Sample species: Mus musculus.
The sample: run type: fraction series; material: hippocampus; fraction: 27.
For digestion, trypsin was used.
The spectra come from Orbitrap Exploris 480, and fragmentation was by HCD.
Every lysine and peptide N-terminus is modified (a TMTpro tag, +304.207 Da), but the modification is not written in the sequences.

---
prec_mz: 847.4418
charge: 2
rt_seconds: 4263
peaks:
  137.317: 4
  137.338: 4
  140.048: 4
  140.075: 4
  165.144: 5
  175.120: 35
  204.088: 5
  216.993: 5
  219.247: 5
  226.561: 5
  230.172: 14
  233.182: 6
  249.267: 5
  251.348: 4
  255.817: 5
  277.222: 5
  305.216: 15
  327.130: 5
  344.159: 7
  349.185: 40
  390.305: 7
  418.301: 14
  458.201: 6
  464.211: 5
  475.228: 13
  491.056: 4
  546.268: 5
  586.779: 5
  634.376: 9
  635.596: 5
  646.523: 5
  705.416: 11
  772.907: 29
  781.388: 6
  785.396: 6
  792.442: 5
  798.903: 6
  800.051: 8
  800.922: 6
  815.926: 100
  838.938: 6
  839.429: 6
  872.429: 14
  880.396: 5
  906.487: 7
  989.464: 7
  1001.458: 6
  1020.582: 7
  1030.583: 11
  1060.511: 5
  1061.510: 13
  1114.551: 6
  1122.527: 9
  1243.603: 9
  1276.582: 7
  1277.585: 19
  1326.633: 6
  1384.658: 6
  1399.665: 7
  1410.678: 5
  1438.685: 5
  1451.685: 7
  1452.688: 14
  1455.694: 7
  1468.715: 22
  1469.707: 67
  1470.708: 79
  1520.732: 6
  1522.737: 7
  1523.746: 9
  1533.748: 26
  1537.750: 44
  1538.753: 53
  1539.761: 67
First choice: LSEASGGLAENGER
ID confidence: 90%
PTMs: only the fixed ones | Molecular formula: C63[13C]7H117N19[15N]2O27 | Theoretical neutral mass: 1692.8603 Da | Backbone bonds with an ion: 7 of 13 | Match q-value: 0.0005 | Residues the ladder does not order: S2-E3, L8-E10, N11-E13
Annotation: 175.120: y1, 305.216: intact tag, 344.159: y3-NH3, 390.305: a1, 418.301: b1, 458.201: y4-NH3, 475.228: y4, 634.376: b3, 705.416: b4, 792.442: b5, 838.938: precursor-NH3++, 906.487: b7, 989.464: y10, 1060.511: y11, 1276.582: y13